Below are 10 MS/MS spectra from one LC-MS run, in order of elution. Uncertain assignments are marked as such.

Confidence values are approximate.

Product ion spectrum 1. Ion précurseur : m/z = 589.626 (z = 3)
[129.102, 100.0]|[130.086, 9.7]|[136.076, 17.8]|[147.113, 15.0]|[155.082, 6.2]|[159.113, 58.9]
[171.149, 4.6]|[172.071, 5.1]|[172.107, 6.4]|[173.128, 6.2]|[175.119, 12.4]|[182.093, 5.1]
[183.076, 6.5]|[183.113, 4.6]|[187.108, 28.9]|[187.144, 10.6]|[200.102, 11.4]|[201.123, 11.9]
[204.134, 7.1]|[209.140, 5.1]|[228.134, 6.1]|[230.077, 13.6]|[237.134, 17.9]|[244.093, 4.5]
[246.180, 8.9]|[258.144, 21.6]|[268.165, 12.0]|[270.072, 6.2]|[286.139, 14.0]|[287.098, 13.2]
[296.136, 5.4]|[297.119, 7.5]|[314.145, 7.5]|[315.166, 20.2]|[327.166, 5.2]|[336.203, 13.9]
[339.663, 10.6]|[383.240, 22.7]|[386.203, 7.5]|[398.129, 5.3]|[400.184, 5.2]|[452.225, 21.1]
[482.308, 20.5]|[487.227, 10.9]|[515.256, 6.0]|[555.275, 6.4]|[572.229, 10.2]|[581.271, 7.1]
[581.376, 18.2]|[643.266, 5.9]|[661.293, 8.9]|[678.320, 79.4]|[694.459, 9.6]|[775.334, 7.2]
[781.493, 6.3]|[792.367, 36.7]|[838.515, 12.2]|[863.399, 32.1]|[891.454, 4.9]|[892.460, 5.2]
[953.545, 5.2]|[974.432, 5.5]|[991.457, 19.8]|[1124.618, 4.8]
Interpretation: (cam)-VENDGAGNDGSLVVHVK
ID confidence: moderate
Lower-ranked matches: VE(cam)NDGAGNDGSLVVHVK (very low)
The fragments leave the site open.
Interpreted peaks under the best match:
147.113 → y1
246.180 → y2
383.240 → y3
482.308 → y4
581.376 → y5
694.459 → y6
781.493 → y7
838.515 → y8
953.545 → y9
286.139 → b2
400.184 → b3
572.229 → b5
643.266 → b6
130.086 → y1-NH3
129.102 → a1
258.144 → a2
244.093 → int DGA
287.098 → int NDG
336.203 → int VVH

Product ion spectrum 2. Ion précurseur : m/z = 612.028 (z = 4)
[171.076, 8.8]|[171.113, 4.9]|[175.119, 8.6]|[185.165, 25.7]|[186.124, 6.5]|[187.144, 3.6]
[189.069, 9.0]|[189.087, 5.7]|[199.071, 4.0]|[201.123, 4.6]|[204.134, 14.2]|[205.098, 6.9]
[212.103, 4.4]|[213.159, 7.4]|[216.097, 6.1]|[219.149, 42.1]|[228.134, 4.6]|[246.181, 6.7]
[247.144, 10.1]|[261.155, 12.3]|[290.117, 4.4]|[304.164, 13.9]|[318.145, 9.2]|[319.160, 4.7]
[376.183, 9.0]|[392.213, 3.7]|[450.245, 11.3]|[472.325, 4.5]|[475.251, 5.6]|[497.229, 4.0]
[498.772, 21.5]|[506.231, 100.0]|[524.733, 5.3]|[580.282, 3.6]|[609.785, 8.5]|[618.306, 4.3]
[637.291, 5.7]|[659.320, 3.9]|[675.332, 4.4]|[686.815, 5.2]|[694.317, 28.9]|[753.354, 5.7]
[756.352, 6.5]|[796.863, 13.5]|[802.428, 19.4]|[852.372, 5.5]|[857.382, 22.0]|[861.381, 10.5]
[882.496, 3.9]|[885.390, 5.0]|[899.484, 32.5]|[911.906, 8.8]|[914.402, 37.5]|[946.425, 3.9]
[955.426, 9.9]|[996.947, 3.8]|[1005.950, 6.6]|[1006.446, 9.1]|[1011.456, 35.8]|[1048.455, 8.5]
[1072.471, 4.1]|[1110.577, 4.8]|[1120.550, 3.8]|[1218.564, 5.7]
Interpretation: VFGMTSTEGYDHTESKAEVD(cam)GK
ID confidence: moderate
Interpreted peaks:
204.134 → y2
376.183 → y3
475.251 → y4
675.332 → y6
1120.550 → y10
686.815 → y12++
796.863 → y14++
861.381 → y15++
911.906 → y16++
955.426 → y17++
637.291 → y17+++
1005.950 → y18++
247.144 → b2
304.164 → b3
186.124 → y2-H2O
852.372 → y15-H2O++
946.425 → y17-H2O++
996.947 → y18-H2O++
219.149 → a2
290.117 → int GMT
1006.446 → y18++ iso1

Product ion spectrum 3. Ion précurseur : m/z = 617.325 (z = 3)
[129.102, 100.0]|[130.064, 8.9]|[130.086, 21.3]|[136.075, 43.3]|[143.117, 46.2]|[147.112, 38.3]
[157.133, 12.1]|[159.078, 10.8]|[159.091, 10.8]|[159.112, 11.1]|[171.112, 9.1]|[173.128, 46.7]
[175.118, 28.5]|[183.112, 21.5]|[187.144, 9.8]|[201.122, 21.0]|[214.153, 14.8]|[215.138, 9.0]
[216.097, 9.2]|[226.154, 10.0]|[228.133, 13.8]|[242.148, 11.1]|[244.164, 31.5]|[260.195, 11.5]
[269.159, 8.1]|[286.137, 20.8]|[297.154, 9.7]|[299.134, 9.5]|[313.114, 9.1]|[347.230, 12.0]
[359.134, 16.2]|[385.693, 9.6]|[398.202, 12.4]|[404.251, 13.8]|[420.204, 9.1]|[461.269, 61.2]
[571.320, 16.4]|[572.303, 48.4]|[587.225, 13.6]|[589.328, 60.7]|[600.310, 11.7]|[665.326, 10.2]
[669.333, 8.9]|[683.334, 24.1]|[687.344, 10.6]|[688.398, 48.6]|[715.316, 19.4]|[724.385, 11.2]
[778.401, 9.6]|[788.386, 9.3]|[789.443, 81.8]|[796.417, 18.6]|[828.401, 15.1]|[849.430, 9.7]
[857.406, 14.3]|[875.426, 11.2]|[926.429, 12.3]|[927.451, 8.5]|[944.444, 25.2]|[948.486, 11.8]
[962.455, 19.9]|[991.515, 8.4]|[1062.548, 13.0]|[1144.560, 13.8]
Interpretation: KIWD(cam)STSSVTVQGGSLK
ID confidence: low
Lower-ranked matches: (cam)-KIWDSTSSVTVQGGSLK (very low)
The fragments leave the site open.
Interpreted peaks under the best match:
147.112 → y1
260.195 → y2
347.230 → y3
404.251 → y4
461.269 → y5
589.328 → y6
688.398 → y7
789.443 → y8
600.310 → b4
687.344 → b5
788.386 → b6
875.426 → b7
962.455 → b8
129.102 → y1-H2O
130.086 → y1-NH3
571.320 → y6-H2O
572.303 → y6-NH3
669.333 → b5-H2O
385.693 → b6-H2O++
857.406 → b7-H2O
944.444 → b8-H2O
1144.560 → b10-H2O
173.128 → int VT-CO
183.112 → int VT-H2O
201.122 → int VT
228.133 → int VQ
359.134 → int WD(cam)
159.091 → imm(W)

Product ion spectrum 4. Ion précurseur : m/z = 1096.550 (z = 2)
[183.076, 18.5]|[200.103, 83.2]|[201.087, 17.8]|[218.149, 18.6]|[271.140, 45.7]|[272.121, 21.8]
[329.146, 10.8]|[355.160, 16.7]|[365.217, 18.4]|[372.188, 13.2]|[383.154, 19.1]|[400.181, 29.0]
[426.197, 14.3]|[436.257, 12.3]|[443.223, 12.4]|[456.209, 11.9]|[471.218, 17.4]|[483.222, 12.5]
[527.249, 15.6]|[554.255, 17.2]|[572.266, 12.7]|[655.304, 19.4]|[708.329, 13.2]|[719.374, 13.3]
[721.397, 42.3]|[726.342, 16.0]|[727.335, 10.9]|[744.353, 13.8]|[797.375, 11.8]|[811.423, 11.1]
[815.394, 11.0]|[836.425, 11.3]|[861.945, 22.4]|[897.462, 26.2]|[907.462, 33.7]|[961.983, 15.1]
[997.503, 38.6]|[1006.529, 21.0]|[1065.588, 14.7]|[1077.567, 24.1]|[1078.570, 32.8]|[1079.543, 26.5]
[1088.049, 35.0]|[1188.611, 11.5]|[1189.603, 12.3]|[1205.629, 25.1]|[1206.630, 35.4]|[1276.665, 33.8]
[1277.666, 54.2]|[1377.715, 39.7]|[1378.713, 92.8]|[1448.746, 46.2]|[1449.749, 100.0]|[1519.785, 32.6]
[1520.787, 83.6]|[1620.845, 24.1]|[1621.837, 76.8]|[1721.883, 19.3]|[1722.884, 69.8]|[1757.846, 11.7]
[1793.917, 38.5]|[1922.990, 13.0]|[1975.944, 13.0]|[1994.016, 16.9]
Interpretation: unidentified

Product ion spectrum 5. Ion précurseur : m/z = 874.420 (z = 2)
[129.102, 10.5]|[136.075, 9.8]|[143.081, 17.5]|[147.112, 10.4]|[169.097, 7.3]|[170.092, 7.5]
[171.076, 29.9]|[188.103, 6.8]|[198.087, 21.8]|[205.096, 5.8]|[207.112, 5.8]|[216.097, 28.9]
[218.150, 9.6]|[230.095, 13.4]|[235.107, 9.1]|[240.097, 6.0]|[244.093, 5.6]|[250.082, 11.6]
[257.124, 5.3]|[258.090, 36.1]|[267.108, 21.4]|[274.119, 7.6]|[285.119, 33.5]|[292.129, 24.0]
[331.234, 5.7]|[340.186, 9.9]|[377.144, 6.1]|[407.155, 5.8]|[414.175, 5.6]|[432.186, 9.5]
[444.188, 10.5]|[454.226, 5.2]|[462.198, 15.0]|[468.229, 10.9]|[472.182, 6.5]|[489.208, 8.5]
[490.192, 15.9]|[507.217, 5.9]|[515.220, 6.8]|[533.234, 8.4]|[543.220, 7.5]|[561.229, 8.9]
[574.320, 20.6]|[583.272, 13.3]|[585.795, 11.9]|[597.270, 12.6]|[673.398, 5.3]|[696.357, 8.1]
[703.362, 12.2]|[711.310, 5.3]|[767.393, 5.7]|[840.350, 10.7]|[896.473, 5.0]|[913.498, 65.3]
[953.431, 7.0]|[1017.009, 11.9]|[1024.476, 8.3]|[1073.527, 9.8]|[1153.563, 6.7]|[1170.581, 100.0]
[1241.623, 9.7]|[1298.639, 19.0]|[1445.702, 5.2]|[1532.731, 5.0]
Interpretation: (cam)-GTSFGAPC(cam)PLENELAK
ID confidence: very low
Interpreted peaks:
147.112 → y1
218.150 → y2
331.234 → y3
574.320 → y5
703.362 → y6
913.498 → y8
1073.527 → y9
1170.581 → y10
585.795 → y10++
1241.623 → y11
1298.639 → y12
1445.702 → y13
1532.731 → y14
216.097 → b2
507.217 → b5
129.102 → y1-H2O
896.473 → y8-NH3
1153.563 → y10-NH3
198.087 → b2-H2O
285.119 → b3-H2O
432.186 → b4-H2O
489.208 → b5-H2O
188.103 → a2
169.097 → int AP
205.096 → int FG
207.112 → int SF-CO
230.095 → int PC(cam)-CO
235.107 → int SF
244.093 → int EN
258.090 → int PC(cam)
274.119 → int SFG-H2O
292.129 → int SFG
340.186 → int PLE
454.226 → int PLEN
468.229 → int PC(cam)PL
583.272 → int PLENE
597.270 → int PC(cam)PLE
696.357 → int PLENEL
711.310 → int PC(cam)PLEN

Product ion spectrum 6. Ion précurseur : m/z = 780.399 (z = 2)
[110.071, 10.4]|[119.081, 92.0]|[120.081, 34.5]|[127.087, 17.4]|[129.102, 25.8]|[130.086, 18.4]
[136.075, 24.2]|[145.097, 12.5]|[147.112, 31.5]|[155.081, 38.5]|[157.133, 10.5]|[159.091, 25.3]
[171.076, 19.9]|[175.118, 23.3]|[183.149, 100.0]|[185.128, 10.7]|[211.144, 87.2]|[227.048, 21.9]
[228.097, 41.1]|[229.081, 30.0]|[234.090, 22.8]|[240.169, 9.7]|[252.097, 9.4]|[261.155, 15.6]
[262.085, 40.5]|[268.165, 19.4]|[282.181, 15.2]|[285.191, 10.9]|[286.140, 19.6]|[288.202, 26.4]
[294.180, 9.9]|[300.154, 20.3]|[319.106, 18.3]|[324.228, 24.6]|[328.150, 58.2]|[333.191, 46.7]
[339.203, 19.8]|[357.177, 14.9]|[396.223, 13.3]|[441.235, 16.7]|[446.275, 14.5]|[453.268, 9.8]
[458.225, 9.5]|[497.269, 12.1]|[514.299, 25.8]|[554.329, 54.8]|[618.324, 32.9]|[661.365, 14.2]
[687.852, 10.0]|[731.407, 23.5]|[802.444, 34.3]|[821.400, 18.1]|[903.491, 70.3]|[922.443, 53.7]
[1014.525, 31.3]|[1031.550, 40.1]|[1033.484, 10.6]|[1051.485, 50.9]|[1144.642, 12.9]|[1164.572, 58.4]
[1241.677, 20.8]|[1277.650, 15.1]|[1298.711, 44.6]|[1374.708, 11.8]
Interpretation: TC(cam)GPLQTALD(cam)LWK
ID confidence: high
Mods: carbamidomethylation on C2 and carbamidomethylation on D10 | Calculated monoisotopic mass: 1558.7814 Da | Source protein: Ribulose bisphosphate carboxylase large chain (rbcL, Q9TK52)
Interpreted peaks:
147.112 → y1
333.191 → y2
446.275 → y3
618.324 → y4
731.407 → y5
802.444 → y6
903.491 → y7
1031.550 → y8
1144.642 → y9
1241.677 → y10
1298.711 → y11
262.085 → b2
319.106 → b3
129.102 → y1-H2O
130.086 → y1-NH3
1014.525 → y8-NH3
234.090 → a2
268.165 → int GPL
339.203 → int PLQ
357.177 → int ALD(cam)
396.223 → int GPLQ
458.225 → int TALD(cam)
159.091 → imm(W)

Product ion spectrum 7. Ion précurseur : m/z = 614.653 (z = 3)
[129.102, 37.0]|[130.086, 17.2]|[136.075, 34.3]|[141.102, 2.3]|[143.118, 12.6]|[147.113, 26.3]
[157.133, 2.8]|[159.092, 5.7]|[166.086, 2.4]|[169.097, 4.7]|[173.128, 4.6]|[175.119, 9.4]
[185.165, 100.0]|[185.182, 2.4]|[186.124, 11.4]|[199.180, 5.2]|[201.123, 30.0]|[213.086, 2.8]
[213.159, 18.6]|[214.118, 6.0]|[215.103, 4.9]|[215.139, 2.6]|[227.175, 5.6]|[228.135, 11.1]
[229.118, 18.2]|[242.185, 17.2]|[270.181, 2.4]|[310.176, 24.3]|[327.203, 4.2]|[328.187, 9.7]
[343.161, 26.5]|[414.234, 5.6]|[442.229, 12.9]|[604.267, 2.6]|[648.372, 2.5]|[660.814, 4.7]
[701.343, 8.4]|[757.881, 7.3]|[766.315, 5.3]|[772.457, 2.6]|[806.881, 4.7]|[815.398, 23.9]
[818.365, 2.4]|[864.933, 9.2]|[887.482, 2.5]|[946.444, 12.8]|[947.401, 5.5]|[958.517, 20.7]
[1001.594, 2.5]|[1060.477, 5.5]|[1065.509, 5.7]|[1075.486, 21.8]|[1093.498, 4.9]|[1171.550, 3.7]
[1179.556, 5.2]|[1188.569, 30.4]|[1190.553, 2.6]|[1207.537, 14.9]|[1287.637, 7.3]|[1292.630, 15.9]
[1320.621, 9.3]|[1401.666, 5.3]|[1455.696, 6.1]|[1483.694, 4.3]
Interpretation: LVDLNVIEQC(cam)VNLYK with a sodium ion in place of a proton (+21.982 Da) (unlocalised)
ID confidence: high
Source protein: Carbonic anhydrase (CA, Q945G8)
Interpreted peaks:
147.113 → y1
310.176 → y2
1075.486 → y8
1188.569 → y9
1287.637 → y10
701.343 → y11++
757.881 → y12++
815.398 → y13++
864.933 → y14++
213.159 → b2
328.187 → b3
129.102 → y1-H2O
130.086 → y1-NH3
1171.550 → y9-NH3
806.881 → y13-NH3++
185.165 → a2
186.124 → int NV-CO
201.123 → int DL-CO
214.118 → int NV
215.103 → int VD
228.135 → int LN
229.118 → int DL
327.203 → int LNV
343.161 → int DLN
442.229 → int VDLN
136.075 → imm(Y)

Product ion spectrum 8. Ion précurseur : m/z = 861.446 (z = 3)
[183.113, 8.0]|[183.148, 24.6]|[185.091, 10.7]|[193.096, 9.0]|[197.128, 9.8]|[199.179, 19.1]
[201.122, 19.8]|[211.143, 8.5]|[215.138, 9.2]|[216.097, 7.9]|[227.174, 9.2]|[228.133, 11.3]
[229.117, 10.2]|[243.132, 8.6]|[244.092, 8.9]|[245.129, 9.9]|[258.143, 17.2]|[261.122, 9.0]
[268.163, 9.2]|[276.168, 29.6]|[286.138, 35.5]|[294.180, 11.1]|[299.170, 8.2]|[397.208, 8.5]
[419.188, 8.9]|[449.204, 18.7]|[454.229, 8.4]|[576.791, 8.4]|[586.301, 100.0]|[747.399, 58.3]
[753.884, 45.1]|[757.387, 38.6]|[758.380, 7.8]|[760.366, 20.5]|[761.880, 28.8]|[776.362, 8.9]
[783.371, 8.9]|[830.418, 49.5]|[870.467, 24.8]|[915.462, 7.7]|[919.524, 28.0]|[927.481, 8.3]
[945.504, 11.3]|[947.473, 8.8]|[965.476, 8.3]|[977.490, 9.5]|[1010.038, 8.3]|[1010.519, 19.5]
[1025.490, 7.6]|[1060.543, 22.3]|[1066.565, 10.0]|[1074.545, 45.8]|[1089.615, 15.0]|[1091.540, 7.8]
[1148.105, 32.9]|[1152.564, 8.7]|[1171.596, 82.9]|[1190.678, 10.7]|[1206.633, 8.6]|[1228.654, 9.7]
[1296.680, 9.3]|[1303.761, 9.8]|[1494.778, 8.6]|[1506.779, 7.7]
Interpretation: (cam)-VFGPLGEIINENAPPFPSGEALEK
ID confidence: very low
Lower-ranked matches: VFGPLGE(cam)IINENAPPFPSGEALEK (very low)
The fragments leave the site open.
Interpreted peaks under the best match:
830.418 → y8
977.490 → y9
1074.545 → y10
1171.596 → y11
586.301 → y11++
757.387 → b7
870.467 → b8
258.143 → y2-H2O
276.168 → a2
268.163 → int GPL
397.208 → int PLGE

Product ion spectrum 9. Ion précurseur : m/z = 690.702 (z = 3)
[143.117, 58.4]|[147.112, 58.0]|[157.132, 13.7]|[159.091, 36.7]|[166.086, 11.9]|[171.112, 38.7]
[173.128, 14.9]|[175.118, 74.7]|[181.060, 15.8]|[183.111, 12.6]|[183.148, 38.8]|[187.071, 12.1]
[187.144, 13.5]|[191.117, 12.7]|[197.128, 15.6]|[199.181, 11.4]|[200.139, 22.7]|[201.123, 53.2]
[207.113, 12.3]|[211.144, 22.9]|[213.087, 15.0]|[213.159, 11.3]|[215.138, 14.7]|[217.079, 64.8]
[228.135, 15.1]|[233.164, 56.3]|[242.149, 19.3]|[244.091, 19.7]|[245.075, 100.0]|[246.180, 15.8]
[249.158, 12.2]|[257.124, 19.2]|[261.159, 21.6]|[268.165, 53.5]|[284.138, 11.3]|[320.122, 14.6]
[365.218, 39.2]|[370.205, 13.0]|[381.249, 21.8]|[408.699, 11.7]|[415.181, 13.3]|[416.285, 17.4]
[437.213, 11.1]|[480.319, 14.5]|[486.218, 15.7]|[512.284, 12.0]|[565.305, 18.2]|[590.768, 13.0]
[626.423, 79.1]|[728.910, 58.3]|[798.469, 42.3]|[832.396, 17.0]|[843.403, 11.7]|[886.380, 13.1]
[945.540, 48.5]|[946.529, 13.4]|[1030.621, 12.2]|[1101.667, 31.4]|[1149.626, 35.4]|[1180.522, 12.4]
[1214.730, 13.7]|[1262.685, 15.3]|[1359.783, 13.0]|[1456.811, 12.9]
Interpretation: DELGAQPPLGFFD(cam)PLGLVK
ID confidence: high
Mods: carbamidomethylation on D13 | Calculated monoisotopic mass: 2069.0833 Da | Source protein: Protein fucoxanthin chlorophyll a/c protein (PTTT1_LOCUS50574, A0A8J9X892)
Interpreted peaks:
147.112 → y1
246.180 → y2
416.285 → y4
626.423 → y6
798.469 → y7
945.540 → y8
1149.626 → y10
1456.811 → y13
728.910 → y13++
245.075 → b2
415.181 → b4
486.218 → b5
217.079 → a2
242.149 → int LGA
257.124 → int GAQ
268.165 → int PLG
365.218 → int PPLG
370.205 → int LGAQ
381.249 → int PLGL
480.319 → int PLGLV
512.284 → int PPLGF

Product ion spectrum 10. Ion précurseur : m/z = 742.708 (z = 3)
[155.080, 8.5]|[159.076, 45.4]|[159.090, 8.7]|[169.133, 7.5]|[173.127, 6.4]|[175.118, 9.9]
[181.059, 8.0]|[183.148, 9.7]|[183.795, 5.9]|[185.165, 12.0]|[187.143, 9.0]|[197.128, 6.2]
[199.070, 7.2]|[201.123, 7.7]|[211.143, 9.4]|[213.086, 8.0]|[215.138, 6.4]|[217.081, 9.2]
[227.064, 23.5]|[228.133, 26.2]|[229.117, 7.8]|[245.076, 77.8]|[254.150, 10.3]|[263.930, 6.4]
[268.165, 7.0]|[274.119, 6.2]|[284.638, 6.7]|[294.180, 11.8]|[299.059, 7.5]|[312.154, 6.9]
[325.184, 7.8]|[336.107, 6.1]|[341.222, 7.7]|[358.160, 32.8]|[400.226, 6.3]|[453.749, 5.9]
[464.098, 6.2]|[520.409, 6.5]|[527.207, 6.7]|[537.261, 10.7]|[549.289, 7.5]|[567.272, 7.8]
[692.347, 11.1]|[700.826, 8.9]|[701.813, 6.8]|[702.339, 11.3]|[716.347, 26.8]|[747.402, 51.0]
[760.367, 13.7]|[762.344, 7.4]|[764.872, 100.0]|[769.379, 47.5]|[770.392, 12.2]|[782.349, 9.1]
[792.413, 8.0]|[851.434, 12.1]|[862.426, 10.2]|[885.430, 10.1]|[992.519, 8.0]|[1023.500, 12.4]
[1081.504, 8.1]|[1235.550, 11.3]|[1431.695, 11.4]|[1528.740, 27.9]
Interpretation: EDLVGAIPPVGFFDPLGFADK with a sodium ion in place of a proton (+21.982 Da) (unlocalised)
ID confidence: low
Interpreted peaks:
537.261 → y5
747.402 → y7
1431.695 → y13
716.347 → y13++
1528.740 → y14
764.872 → y14++
245.076 → b2
358.160 → b3
227.064 → b2-H2O
567.272 → b6-H2O
217.081 → a2
169.133 → int PV-CO
183.148 → int IP-CO
197.128 → int PV
201.123 → int DL-CO
211.143 → int IP
228.133 → int VGA
229.117 → int DL
254.150 → int PVG
268.165 → int PLG
294.180 → int PPV

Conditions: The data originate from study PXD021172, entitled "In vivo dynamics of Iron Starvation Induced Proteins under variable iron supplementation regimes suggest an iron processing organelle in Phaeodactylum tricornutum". Taxon: Phaeodactylum tricornutum. The study follows the in vivo localisation of fluorescently tagged iron starvation induced proteins in the diatom Phaeodactylum tricornutum under different iron sources and iron status. A global proteomic analysis compared iron-deficient cells with iron-deficient cells exposed to the siderophore-analogue gallium-desferrichrome (Ga(III)-DFCH) to identify cellular responses to siderophores. The sample was digested using trypsin. Instrument used: Q Exactive Plus.